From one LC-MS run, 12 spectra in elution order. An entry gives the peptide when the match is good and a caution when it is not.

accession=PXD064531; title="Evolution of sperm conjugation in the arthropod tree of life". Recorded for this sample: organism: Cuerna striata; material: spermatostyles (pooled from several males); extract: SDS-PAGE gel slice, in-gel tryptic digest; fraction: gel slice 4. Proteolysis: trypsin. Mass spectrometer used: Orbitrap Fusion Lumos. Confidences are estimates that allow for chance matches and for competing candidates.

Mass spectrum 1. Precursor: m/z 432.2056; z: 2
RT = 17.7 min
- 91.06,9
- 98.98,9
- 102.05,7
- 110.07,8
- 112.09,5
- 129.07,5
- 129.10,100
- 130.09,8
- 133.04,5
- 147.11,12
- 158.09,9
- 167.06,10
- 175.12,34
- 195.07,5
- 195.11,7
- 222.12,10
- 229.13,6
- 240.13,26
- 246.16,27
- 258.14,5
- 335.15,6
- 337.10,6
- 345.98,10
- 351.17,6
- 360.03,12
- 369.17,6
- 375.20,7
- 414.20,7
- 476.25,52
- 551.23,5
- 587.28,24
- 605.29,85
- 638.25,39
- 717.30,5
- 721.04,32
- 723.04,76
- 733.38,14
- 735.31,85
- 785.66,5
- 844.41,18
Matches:
1. KPSSEC(cam)R, strong, 95%
Elemental formula: C33H58N12O13S
Bonds covered: 5 of 6
Neutral mass: 862.397 Da
Residues whose order the peaks leave open: S4-E5
Matched peaks: y1 (175.12); y2 (335.15); y4 (551.23); y5 (638.25); y6 (735.31); y1-NH3 (158.09); y6-H2O (717.30); immonium E (102.05); immonium R-NH3 (112.09); immonium C(cam) (133.04)

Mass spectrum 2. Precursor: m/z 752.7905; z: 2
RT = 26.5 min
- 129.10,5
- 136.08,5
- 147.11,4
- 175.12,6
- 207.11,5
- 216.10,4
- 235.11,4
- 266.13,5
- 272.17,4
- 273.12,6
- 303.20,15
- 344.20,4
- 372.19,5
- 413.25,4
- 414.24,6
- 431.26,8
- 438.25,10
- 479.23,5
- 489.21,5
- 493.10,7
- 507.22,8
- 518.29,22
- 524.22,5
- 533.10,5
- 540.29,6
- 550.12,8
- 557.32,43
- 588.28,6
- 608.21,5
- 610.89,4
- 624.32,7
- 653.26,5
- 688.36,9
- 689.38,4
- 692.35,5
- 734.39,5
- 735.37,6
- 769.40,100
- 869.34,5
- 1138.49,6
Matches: not identified
Neutral mass: 1503.566 Da

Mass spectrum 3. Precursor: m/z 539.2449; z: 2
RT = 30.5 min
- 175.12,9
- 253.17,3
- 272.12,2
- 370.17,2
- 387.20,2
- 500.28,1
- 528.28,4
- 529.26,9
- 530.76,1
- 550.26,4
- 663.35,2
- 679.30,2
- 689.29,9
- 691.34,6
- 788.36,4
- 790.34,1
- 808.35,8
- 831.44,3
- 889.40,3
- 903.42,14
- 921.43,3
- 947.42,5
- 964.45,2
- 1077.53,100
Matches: no peptide assigned
Neutral mass: 1076.475 Da

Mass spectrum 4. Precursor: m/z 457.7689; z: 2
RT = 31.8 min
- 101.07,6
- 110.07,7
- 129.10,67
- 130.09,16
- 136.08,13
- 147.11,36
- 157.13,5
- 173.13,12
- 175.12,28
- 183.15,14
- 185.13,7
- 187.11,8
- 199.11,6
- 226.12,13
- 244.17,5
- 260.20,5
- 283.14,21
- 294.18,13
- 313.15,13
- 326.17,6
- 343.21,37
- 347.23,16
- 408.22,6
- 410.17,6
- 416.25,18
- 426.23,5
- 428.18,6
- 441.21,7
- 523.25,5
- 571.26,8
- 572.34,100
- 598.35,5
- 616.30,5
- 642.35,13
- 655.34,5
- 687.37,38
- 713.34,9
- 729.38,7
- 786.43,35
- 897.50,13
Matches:
1. KDNTVPLK, moderate, 65%
Neutral mass: 913.523 Da
Matched peaks: y1 (147.11); y2 (260.20); y7 (786.43); b6 (655.34); y1-H2O (129.10); y1-NH3 (130.09); b2-H2O (226.12); b4-H2O (441.21)

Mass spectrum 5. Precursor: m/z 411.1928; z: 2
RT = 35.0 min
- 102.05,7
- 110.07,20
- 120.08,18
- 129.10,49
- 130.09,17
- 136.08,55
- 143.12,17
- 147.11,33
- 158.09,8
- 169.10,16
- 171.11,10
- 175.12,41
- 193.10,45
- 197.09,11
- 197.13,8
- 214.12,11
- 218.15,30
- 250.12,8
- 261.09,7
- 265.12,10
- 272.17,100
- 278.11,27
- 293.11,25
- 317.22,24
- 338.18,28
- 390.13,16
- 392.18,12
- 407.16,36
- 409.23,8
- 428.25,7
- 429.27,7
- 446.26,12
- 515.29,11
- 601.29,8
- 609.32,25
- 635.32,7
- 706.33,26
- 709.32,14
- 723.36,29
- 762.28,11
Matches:
1. GYVDDPR, weak, 50%
2. MDEEVAK, very weak, 5%
Neutral mass: 820.371 Da
Matched peaks under the best match: y1 (175.12); y2 (272.17); y5 (601.29); y1-NH3 (158.09); a2 (193.10); immonium Y (136.08)

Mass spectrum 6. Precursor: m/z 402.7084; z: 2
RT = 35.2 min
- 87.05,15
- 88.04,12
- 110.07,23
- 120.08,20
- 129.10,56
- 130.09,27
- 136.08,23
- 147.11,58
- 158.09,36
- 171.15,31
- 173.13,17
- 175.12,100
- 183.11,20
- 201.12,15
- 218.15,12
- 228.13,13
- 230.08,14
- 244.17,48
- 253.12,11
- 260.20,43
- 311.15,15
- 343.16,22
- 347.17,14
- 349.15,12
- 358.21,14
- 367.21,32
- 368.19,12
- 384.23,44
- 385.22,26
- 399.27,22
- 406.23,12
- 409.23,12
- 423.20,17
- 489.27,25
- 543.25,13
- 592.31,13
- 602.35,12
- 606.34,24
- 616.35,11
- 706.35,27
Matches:
1. NIDSDIK, very weak, 30%
Neutral mass: 803.402 Da
Matched peaks: y1 (147.11); y2 (260.20); b2 (228.13); b3 (343.16); y1-H2O (129.10); y1-NH3 (130.09); a1 (87.05); immonium D (88.04)

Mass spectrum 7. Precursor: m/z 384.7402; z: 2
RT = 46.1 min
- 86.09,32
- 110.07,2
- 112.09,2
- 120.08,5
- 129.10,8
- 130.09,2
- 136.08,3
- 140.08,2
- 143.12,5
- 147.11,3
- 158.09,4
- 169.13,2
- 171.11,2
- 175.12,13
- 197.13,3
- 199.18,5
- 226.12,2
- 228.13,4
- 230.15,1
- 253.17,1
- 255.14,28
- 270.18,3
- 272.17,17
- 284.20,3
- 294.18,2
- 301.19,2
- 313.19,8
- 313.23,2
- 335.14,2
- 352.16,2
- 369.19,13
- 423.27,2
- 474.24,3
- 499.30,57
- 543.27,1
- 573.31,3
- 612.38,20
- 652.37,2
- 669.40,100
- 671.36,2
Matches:
1. VGIINPR, moderate, 80%
Neutral mass: 767.466 Da
Matched peaks: y1 (175.12); y2 (272.17); y4 (499.30); y5 (612.38); y6 (669.40); b3 (270.18); y1-NH3 (158.09); y2-NH3 (255.14); y3-NH3 (369.19); y6-NH3 (652.37); a2 (129.10); internal-GI-CO (143.12); internal-GI (171.11); internal-IN (228.13); internal-GII (284.20); immonium R-NH3 (112.09)

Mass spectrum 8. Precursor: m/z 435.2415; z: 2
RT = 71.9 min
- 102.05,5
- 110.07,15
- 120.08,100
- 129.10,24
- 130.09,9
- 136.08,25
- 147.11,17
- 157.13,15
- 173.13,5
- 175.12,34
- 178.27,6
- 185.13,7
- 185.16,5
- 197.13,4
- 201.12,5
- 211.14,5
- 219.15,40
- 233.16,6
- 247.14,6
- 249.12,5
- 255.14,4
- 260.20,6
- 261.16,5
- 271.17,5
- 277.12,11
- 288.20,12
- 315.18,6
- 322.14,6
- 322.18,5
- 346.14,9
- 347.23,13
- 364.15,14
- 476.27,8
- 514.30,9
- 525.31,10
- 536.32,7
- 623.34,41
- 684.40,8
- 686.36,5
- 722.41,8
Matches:
1. FVFESLK, very strong, 98%
Elemental formula: C43H64N8O11
Bonds covered: 6 of 6
Neutral mass: 868.468 Da
Residues whose order the peaks leave open: none
Matched peaks: y1 (147.11); y2 (260.20); y3 (347.23); y4 (476.27); y5 (623.34); y6 (722.41); b2 (247.14); y1-H2O (129.10); y1-NH3 (130.09); a2 (219.15); internal-SL-CO (173.13); internal-SL (201.12); internal-FE-CO (249.12); internal-FE (277.12); internal-FES-H2O (346.14); internal-FES (364.15); immonium E (102.05); immonium F (120.08)

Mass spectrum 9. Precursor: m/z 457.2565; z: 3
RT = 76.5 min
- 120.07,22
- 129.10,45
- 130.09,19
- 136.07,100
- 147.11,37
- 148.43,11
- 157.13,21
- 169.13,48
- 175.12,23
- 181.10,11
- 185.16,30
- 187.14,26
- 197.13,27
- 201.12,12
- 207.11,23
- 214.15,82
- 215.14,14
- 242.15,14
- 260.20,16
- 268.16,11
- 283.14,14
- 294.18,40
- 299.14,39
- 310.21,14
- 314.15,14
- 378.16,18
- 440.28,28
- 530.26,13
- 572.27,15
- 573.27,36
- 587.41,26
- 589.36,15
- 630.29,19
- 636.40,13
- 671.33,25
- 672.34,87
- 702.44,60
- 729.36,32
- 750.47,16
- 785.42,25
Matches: none found
Neutral mass: 1368.748 Da

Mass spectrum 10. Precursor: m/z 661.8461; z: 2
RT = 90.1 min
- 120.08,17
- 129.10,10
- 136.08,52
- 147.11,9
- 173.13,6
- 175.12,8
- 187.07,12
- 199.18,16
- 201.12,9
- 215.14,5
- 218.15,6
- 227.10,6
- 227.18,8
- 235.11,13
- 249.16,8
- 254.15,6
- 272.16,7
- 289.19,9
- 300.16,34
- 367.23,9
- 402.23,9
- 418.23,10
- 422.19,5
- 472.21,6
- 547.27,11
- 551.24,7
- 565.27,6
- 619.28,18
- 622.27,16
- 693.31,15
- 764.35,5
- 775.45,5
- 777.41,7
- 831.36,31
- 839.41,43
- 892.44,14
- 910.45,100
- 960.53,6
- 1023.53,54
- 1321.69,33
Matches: unassigned
Neutral mass: 1321.678 Da

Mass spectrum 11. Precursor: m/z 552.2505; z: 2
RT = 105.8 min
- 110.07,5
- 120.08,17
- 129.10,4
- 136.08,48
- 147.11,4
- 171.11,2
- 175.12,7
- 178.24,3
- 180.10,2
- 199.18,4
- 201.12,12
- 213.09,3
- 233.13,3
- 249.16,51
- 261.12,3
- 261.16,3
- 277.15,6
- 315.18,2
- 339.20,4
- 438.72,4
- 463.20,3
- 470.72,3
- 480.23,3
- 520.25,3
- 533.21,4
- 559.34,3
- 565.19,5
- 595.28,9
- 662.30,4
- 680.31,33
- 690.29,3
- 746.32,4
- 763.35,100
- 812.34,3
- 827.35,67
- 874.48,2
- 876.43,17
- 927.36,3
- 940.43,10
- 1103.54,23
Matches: not identified
Neutral mass: 1102.486 Da

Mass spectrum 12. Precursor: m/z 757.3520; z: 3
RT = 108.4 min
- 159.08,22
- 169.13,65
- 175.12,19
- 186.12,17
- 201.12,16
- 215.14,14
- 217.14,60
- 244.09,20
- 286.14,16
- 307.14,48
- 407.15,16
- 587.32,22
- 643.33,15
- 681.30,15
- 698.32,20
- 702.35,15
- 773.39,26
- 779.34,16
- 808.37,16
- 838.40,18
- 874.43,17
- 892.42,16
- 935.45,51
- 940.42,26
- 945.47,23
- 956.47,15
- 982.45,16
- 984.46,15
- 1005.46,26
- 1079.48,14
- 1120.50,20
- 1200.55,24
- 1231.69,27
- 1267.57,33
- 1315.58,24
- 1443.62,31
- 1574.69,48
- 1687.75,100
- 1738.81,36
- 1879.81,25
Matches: unidentified
Neutral mass: 2269.034 Da